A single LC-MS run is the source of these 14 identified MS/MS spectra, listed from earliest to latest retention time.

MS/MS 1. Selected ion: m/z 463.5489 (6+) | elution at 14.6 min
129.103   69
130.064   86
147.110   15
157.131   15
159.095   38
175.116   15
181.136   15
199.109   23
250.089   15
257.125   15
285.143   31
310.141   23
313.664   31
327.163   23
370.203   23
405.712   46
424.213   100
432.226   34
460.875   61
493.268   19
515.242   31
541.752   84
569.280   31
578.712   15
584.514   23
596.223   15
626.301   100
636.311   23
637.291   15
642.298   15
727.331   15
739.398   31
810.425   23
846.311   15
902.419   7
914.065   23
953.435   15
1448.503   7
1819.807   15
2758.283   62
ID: ESKPPDSSKDECM[+15.9949]VKWCAIGHQER
Match confidence: 90%
Formula: C115H182N34O40S3 | Source protein: Serotransferrin (TF, Q29443)
Peak annotations:
m/z 626.301: y5+
m/z 424.213: b4-H2O+
m/z 541.752: y9-NH3++
m/z 405.712: y7++
m/z 432.226: y3+
m/z 313.664: y5++
m/z 515.242: internal PDSSK
m/z 569.280: y4+
m/z 739.398: y6+
m/z 285.143: y4++
m/z 327.163: b3-H2O+
m/z 370.203: y6++
m/z 310.141: internal PPD
m/z 636.311: b6-H2O+
m/z 810.425: y7+
m/z 175.116: y1+
m/z 637.291: b6-NH3+
m/z 902.419: y15-NH3++

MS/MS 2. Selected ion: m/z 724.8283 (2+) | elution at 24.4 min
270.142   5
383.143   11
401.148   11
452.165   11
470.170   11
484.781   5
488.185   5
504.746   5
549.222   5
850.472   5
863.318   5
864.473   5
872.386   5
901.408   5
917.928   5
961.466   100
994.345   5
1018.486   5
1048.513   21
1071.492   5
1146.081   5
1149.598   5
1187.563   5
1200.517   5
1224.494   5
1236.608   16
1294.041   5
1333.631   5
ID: DDGISDDEIEGKR
Match confidence: 90%
Formula: C57H93N17O27 | Source protein: Lysine-specific demethylase 2A (Kdm2a, P59997)
Peak annotations:
m/z 961.466: y8+
m/z 1048.513: y9+
m/z 383.143: b4-H2O+
m/z 470.170: b5-H2O+
m/z 1333.631: y12+
m/z 488.185: b5+

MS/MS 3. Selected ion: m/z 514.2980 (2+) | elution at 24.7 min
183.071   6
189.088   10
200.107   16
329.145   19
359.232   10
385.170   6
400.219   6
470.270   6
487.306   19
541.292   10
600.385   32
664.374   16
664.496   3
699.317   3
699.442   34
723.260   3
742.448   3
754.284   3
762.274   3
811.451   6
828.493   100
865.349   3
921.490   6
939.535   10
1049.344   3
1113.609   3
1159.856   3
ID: AADALVAGAIR
Match confidence: 90%
Formula: C44H78N14O14 | Source protein: Uncharacterized aarF domain-containing protein kinase 5 (Adck5, Q80V03)
Peak annotations:
m/z 699.442: y7+
m/z 329.145: b4+
m/z 487.306: y5+
m/z 359.232: y3+
m/z 541.292: b6+
m/z 939.535: y10-NH3+
m/z 470.270: y5-NH3+

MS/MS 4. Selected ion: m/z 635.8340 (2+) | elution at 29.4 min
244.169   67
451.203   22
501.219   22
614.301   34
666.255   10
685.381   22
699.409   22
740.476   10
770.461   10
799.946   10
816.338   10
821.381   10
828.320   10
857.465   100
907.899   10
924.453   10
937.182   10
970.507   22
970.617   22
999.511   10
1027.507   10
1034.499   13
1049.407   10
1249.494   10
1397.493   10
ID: GDQLSAEVNLPK
Match confidence: 90%
Formula: C54H91N15O20
Peak annotations:
m/z 857.465: y8+
m/z 244.169: y2+
m/z 501.219: b5+
m/z 699.409: y6+
m/z 770.461: y7+
m/z 999.511: a10+
m/z 1027.507: b10+

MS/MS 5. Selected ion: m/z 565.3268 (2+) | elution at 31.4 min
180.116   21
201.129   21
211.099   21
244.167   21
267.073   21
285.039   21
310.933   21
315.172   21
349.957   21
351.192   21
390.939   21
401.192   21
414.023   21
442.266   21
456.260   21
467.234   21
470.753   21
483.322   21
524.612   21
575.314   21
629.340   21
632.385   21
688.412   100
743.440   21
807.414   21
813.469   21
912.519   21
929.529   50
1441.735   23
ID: TVQLIEEGIK
Match confidence: 90%
Formula: C50H88N12O17 | Source protein: Beta-mannosidase (Manba, Q8K2I4)
Peak annotations:
m/z 688.412: y6+
m/z 929.529: y8+
m/z 201.129: b2+
m/z 442.266: b4+
m/z 456.260: y8-H2O++
m/z 575.314: y5+
m/z 813.469: b7+
m/z 912.519: y8-NH3+

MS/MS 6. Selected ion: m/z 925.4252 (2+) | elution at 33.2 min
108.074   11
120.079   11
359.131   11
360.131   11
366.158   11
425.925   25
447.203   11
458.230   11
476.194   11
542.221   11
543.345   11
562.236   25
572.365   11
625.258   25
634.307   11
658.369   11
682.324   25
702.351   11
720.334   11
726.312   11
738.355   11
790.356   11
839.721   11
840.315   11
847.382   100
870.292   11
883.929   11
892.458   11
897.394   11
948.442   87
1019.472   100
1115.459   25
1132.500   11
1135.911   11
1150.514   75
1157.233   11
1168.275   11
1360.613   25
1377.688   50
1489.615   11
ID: EITENLMATGDLDQDGK
Match confidence: 90%
Formula: C75H124N20O32S | Source protein: Plastin-2 (Lcp1, Q61233)
Peak annotations:
m/z 847.382: y8+
m/z 1019.472: y10+
m/z 948.442: y9+
m/z 1150.514: y11+
m/z 562.236: y5+
m/z 682.324: b6-H2O+
m/z 1360.613: y13-NH3+
m/z 1489.615: y14-NH3+
m/z 458.230: internal ITEN
m/z 790.356: y7+
m/z 1132.500: y11-H2O+

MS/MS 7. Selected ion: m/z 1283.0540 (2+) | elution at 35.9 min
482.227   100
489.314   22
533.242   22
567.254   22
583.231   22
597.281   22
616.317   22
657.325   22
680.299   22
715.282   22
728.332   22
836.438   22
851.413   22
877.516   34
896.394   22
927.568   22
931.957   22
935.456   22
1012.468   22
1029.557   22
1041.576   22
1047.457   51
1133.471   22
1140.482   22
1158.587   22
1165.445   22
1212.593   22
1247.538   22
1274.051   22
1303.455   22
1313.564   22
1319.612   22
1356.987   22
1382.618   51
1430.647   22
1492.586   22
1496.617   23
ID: LSGQM[+15.9949]FSTGSGNTYAYGVMDSGYR
Match confidence: 90%
Formula: C109H161N29O39S2 | Source protein: Proteasome subunit beta type-8 (Psmb8, P28063)
Peak annotations:
m/z 482.227: y4+
m/z 1047.457: y9+
m/z 1382.618: y12+
m/z 1496.617: y13+
m/z 533.242: b5+
m/z 597.281: y5+
m/z 616.317: b6-CH4SO+
m/z 680.299: b6+
m/z 728.332: y6+
m/z 1012.468: b10+
m/z 1274.051: p-H2O++
m/z 1430.647: b14-NH3+

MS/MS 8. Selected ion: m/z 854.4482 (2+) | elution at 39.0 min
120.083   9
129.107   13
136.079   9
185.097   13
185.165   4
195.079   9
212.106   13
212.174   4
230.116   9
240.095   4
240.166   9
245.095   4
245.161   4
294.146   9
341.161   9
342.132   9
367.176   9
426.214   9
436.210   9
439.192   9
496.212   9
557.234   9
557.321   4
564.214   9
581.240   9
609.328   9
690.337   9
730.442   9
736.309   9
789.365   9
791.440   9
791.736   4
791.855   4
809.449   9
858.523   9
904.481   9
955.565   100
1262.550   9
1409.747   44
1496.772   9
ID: NPSPDELPQVGNLSLK
Match confidence: 90%
Formula: C74H122N20O26 | Source protein: Monocyte differentiation antigen CD14 (Cd14, P10810)
Peak annotations:
m/z 955.565: y9+
m/z 1409.747: y13+
m/z 212.106: b2+
m/z 1496.772: y14+
m/z 195.079: b2-NH3+
m/z 342.132: internal PDE
m/z 609.328: internal PQVGNL
m/z 730.442: y7+
m/z 736.309: b7-NH3+
m/z 858.523: y8+
m/z 557.321: y5-NH3+

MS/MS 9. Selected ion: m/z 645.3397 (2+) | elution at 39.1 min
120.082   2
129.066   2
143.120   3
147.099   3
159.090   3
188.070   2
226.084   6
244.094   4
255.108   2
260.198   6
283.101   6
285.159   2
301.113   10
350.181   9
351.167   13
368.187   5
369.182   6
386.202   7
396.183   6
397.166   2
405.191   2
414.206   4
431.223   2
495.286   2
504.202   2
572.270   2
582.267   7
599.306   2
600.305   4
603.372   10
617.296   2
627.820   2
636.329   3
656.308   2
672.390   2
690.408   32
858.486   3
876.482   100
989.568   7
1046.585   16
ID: ENGIWSTEILK
Match confidence: 99%
Formula: C58H92N14O19 | Source protein: Interleukin-12 subunit beta (Il12b, P43432)
Peak annotations:
m/z 876.482: y7+
m/z 690.408: y6+
m/z 1046.585: y9+
m/z 301.113: b3+
m/z 603.372: y5+
m/z 582.267: b5-H2O+
m/z 386.202: a4+
m/z 989.568: y8+
m/z 260.198: y2+
m/z 283.101: b3-H2O+
m/z 396.183: b4-H2O+
m/z 226.084: b2-H2O+
m/z 414.206: b4+
m/z 244.094: b2+
m/z 159.090: imm W
m/z 636.329: p-H2O++
m/z 858.486: y7-H2O+
m/z 285.159: internal NGI
m/z 504.202: internal WSTE
m/z 397.166: b4-NH3+
m/z 495.286: y8++
m/z 672.390: y6-H2O+

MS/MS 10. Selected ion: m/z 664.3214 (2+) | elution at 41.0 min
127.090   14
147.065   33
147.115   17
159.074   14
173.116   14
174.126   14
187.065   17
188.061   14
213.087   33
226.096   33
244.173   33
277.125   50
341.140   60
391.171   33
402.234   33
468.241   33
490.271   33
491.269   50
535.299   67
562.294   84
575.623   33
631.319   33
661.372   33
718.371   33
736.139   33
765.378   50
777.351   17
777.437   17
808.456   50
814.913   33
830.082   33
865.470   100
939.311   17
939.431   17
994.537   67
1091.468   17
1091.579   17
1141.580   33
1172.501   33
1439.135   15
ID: GEFEGFVAMVNK
Match confidence: 99%
Formula: C60H90N14O18S
Peak annotations:
m/z 865.470: y8+
m/z 562.294: y5+
m/z 994.537: y9+
m/z 491.269: y4+
m/z 808.456: y7+
m/z 661.372: y6+
m/z 1141.580: y10+
m/z 147.115: y1+
m/z 187.065: b2+
m/z 159.074: a2+

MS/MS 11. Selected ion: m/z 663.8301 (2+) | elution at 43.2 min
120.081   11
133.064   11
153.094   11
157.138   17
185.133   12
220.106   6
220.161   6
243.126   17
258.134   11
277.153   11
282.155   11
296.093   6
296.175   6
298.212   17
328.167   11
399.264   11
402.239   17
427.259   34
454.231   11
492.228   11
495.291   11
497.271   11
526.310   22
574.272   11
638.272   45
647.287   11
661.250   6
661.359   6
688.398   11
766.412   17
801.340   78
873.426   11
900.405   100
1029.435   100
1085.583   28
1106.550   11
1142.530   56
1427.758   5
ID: LAIEKMSEDYK
Match confidence: 90%
Formula: C58H95N13O20S | Source protein: Regulator of G-protein signaling like 1 (Rgsl1, A0A5F8MPV0)
Peak annotations:
m/z 1029.435: y8+
m/z 900.405: y7+
m/z 1142.530: y9+
m/z 427.259: b4+
m/z 157.138: a2+
m/z 298.212: b3+
m/z 185.133: b2+
m/z 399.264: a4+

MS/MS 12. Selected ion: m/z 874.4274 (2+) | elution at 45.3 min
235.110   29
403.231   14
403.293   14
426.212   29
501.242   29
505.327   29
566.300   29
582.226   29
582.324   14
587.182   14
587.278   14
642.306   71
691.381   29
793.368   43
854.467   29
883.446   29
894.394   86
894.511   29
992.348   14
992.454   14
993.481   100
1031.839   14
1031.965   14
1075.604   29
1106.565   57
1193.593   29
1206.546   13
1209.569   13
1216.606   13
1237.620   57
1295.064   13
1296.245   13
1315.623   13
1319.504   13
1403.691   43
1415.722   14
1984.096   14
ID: YAIYMIVTSDESSIR
Match confidence: 90%
Formula: C77H122N18O26S
Peak annotations:
m/z 993.481: y9+
m/z 894.394: y8+
m/z 642.306: b5+
m/z 1106.565: y10+
m/z 1237.620: y11+
m/z 793.368: y7+
m/z 235.110: b2+
m/z 854.467: b7+

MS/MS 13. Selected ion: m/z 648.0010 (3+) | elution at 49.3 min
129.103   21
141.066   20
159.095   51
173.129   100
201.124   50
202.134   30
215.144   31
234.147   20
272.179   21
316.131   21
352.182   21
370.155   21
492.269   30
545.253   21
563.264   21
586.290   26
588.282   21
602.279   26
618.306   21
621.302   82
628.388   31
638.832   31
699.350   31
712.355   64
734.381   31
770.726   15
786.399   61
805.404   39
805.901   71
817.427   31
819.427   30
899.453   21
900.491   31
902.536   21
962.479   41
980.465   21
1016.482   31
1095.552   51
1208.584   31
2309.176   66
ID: KFWALNGYDILEGYPR
Match confidence: 90%
Formula: C93H132N22O24 | Source protein: Collagenase 3 (Mmp13, P33435)
Peak annotations:
m/z 621.302: y5+
m/z 159.095: imm W
m/z 1095.552: b9+
m/z 962.479: y8+
m/z 734.381: y6+
m/z 817.427: b7+
m/z 1208.584: b10+
m/z 492.269: y4+
m/z 272.179: y2+
m/z 563.264: y9++
m/z 980.465: b8+

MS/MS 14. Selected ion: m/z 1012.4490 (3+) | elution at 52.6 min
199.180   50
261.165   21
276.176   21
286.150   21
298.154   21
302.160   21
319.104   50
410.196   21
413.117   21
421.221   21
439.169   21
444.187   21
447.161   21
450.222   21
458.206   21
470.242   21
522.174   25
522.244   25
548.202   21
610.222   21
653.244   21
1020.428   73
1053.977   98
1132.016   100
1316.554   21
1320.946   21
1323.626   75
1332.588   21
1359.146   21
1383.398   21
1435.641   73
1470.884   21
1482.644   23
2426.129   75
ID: NGM[+15.9949]AGYYGVSLADWVCLAQHESNYNTR
Match confidence: 90%
Formula: C131H191N37O43S2 | Source protein: Lysozyme C-2 (Lyz2, P08905)
Peak annotations:
m/z 1132.016: y20++
m/z 1053.977: y18++
m/z 1323.626: y23++
m/z 2426.129: y21+
m/z 1020.428: y8+
m/z 1435.641: y12+
m/z 319.104: b3+
m/z 276.176: y2+
m/z 286.150: internal WV
m/z 447.161: b5+
m/z 610.222: b6+
m/z 1332.588: y11+
m/z 1359.146: y24++

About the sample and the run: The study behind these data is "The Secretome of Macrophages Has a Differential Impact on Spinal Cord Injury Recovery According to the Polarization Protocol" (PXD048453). Sample: Mus musculus. The study tests whether the secretome (soluble factors and extracellular vesicles) of spleen-derived mouse macrophages polarized with different stimuli supports neuronal growth and recovery after spinal cord injury. Proteomics compares the secreted proteins of macrophages polarized with IFN-γ+LPS, IL-4+IL-13 or IL-10+TGF-β1. Sample conditions: strain: C57BL/6; material: secretome (conditioned medium) of spleen-derived macrophages; medium: RPMI with 1% penicillin-streptomycin (serum-free, 12 h conditioning). Proteins were digested with trypsin. The instrument was TripleTOF 6600.